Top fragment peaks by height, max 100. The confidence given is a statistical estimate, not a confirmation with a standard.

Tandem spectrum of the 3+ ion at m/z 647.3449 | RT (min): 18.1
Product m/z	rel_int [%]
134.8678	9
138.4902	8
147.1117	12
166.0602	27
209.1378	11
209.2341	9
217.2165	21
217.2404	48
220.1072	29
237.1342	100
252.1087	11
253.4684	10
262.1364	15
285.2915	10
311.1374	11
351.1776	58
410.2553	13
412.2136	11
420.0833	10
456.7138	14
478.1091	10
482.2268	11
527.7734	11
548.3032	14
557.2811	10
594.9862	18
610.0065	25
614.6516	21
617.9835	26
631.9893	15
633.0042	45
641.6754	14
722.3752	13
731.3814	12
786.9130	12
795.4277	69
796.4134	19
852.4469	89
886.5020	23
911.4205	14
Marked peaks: y_1 at 147.1117 | y_2 at 262.1364 | y_5 at 548.3032 | y_9 at 886.5020 | y_16(2+) at 795.4277 | y_17(2+) at 852.4469 | b_2 at 237.1342 | b_3 at 351.1776 | b_10(2+) at 527.7734 | y_16-NH3(2+) at 786.9130 | a_2 at 209.1378 | prec-NH3(3+) at 641.6754 | internal HN at 252.1087
Match: VHNPAGNRHAPAAVASKDK (0.90)
PTMs: none
Elemental formula: C82H134N30O25
Theoretical neutral mass: 1939.0136 Da
Error: -0.4 ppm
Matched intensity: 48%
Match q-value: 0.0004
Taxon: Mus musculus
Observed mass: 1939.013 Da

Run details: This one is from Mus musculus. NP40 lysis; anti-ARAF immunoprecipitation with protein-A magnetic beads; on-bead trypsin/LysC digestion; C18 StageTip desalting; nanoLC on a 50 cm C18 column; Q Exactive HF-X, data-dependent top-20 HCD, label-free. Experimental condition: strain: NRAS-mutated mouse melanoma cells; material: cultured melanoma cells; medium: HAM F-12 with 10% fetal bovine serum; extract: anti-ARAF immunoprecipitation, on-bead tryptic digest. Proteolysis: trypsin. Measured on Q Exactive HF-X (HCD).